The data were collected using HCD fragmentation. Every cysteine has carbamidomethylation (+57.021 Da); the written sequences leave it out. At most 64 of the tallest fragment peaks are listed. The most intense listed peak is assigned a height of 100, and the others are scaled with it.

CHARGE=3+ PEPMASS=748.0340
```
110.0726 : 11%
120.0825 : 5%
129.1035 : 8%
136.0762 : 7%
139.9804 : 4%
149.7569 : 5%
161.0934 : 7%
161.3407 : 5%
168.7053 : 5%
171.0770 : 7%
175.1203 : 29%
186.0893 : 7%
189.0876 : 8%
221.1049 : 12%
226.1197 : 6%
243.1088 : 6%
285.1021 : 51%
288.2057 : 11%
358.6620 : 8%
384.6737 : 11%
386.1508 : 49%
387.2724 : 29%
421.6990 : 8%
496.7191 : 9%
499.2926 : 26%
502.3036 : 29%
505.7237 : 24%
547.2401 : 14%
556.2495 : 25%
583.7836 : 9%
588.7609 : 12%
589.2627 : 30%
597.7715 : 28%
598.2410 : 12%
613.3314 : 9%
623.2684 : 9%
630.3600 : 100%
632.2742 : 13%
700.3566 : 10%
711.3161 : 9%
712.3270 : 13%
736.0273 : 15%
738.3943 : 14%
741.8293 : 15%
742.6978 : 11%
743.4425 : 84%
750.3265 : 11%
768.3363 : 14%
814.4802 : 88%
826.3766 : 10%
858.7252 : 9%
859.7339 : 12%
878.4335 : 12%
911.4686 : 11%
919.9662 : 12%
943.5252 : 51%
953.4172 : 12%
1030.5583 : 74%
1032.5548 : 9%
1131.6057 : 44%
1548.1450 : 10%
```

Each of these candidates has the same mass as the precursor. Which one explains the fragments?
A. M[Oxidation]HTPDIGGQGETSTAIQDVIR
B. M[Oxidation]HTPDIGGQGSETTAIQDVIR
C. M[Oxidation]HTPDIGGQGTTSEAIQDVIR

C; M[Oxidation]HTPDIGGQGTTSEAIQDVIR.

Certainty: firm, 99%
Annotation: 630.3600: y5 | 814.4802: y7 | 743.4425: y6 | 1030.5583: y9 | 943.5252: y8 | 285.1021: b2 | 386.1508: b3 | 1131.6057: y10 | 387.2724: y3 | 175.1203: y1 | 502.3036: y4 | 597.7715: b12-H2O²⁺ | 556.2495: b11²⁺ | 505.7237: b10²⁺ | 768.3363: b7 | 547.2401: b11-H2O²⁺ | 221.1049: b2-CH4SO | 919.9662: y18-H2O²⁺ | 953.4172: b9 | 288.2057: y2 | 750.3265: b15²⁺ | 110.0726: Imm-H | 384.6737: b7²⁺ | 700.3566: y13-H2O²⁺ | 711.3161: b6 | 496.7191: b10-H2O²⁺ | 613.3314: y5-NH3 | 189.0876: int(TS) | 161.0934: int(TS-CO) | 186.0893: int(GQ) | 171.0770: int(TS-H2O) | 243.1088: int(GGQ)